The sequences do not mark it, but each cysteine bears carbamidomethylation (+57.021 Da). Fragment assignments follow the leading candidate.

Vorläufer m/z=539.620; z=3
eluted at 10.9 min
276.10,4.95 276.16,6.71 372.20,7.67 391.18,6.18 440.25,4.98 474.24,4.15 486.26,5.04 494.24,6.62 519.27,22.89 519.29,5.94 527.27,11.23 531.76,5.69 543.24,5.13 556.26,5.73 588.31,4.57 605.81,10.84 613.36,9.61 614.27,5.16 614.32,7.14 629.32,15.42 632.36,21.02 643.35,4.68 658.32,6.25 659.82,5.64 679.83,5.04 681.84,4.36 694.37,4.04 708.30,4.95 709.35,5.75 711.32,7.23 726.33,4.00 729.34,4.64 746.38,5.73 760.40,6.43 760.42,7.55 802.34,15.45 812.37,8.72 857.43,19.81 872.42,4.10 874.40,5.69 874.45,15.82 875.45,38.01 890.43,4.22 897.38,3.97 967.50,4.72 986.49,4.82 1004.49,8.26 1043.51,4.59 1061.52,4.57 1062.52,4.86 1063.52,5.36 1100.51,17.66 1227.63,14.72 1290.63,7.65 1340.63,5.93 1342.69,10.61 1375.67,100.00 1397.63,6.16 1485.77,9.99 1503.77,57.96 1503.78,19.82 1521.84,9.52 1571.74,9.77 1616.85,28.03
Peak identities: 1375.67 -> y13, 1503.77 -> y14, 875.45 -> y7, 1616.85 -> precursor, 519.27 -> y4, 632.36 -> y5, 857.43 -> b9, 1485.77 -> y14-H2O, 613.36 -> b7, 1004.49 -> y8, 372.20 -> y6-NH3(2+), 760.42 -> y6, 276.16 -> y2, 494.24 -> y8-NH3(2+), 391.18 -> y3, 659.82 -> y12(2+), 1063.52 -> y9+2i, 486.26 -> internal-IKDE, 679.83 -> y13-NH3(2+), 1062.52 -> y9+i, 986.49 -> y8-H2O, 967.50 -> b10-H2O, 1043.51 -> y9-H2O, 1061.52 -> y9
Peptide matches:
1. LKGGSLGEN[+0.9840]QIKDEK 98%
Elemental formula: C68H117N19O26; Matched intensity: 56%; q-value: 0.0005; Protein: Caldesmon 1 (Cald1, E9QA16); Protein positions: 196-210; Taxon: Mus musculus; Observed mass: 1615.838 Da; Order not shown by the fragments: G4-L6, E14-K15

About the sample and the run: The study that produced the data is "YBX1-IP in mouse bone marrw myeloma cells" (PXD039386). Organism(s): Mus musculus. Proteins interacting with YBX1 were immunoprecipitated from total lysate of mouse bone marrow myeloma cells using a YBX1 antibody and identified by mass spectrometry. The sample: material: bone marrow myeloma cells; treatment: immunoprecipitation with anti-YBX1 antibody; extract: YBX1 immunoprecipitate, in-gel trypsin digest. Proteolytic enzyme: trypsin. MS instrument: Q Exactive HF | fragmentation: CID.